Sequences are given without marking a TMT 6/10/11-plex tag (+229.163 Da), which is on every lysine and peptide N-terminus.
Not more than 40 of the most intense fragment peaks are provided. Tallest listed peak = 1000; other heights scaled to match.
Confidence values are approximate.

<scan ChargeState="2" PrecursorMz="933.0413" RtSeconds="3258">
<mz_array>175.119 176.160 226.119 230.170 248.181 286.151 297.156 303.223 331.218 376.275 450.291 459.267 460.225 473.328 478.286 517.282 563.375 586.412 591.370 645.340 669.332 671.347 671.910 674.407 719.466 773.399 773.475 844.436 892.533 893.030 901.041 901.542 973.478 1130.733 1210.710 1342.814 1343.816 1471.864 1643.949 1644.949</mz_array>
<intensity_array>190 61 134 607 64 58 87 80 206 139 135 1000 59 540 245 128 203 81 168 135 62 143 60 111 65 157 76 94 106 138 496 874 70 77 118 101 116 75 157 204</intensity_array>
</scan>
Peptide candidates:
- TFIM[Oxidation]VKPDGVQR	secure, 99%
PTMs: oxidation on M4
Elemental formula: C78[13C]8H143N19[15N]2O22S
Precursor mass error: +1.8 ppm
Intensity explained: 66%
Fragment ions:
ion	m/z
y(1)	175.119
y(4)	459.267
y(6)	671.347
b(1)	331.218
b(2)	478.286
b(3)	591.370
y(2)-17	286.151
y(9)-64	1210.710
b(4)-64	674.407
b(5)-64	773.475
b(6)-64	1130.733
b(8)-64	1342.814
a(1)	303.223
a(2)	450.291
a(3)	563.375
prec-64(2+)	901.041
tag ion	230.170
prec-64(2+) 13C	901.542
b(8)-64 13C	1343.816

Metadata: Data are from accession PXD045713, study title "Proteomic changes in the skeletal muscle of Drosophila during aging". Sampled organism(s): Drosophila melanogaster. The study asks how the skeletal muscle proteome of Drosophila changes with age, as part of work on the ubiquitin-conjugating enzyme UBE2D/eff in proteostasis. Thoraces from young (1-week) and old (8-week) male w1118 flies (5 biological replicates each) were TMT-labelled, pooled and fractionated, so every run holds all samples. Recorded for this sample: run type: fraction series; strain: w1118; material: thorax (skeletal muscle), male; mixed conditions: age 1 week and 8 weeks; fraction: 15. Digestion protease: trypsin. Fragmentation: HCD; instrument: Orbitrap Fusion.